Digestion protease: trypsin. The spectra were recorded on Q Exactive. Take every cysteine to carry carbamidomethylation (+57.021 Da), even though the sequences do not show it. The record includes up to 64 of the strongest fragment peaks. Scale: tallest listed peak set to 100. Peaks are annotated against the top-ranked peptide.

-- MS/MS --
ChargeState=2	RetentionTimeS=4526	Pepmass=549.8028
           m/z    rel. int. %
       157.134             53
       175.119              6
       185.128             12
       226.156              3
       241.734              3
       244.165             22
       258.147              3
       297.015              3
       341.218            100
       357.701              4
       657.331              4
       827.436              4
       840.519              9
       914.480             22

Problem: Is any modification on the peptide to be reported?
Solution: No, none.

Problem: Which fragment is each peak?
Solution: 244.165 = y(2) | 341.218 = y(3) | 657.331 = y(6) | 827.436 = y(8) | 914.480 = y(9) | 185.128 = b(2) | 226.156 = y(2)-H2O | 157.134 = a(2) | 258.147 = internal ISG

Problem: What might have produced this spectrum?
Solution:
1) AISGINAMPPK, probability 99%

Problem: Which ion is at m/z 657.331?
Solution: The peak at m/z 657.331 is assigned to y(6), which represents the last 6 residues (NAMPPK), charge 1+.

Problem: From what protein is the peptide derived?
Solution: Cytochrome c5 (cycB, Q9HTQ4), residues 105 to 115.